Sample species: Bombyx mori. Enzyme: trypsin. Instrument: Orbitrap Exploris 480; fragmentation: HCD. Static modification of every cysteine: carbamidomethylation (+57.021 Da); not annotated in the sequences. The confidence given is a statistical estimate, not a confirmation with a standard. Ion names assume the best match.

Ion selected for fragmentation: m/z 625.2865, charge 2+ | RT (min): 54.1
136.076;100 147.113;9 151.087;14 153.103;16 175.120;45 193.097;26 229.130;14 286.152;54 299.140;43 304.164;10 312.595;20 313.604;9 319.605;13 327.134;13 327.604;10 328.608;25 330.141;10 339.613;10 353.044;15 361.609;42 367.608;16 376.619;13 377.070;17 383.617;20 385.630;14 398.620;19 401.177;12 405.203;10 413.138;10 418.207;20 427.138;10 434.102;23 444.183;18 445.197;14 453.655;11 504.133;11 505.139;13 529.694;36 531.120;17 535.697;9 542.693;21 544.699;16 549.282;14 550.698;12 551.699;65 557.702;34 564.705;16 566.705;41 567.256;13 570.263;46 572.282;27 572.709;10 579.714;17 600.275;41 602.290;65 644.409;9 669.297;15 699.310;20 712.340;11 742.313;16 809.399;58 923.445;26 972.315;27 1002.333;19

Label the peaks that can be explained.
175.120 = y1 +R, 549.282 = y4 +YNP, 712.340 = y5 +Y, 809.399 = y6 +P, 405.203 = y6^2, 923.445 = y7 +N, 327.134 = b2 +YY, 299.140 = a2, 136.076 = imm Y

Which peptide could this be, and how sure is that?
YYNPYYNPR
Probability correct: 99%
Close rivals: none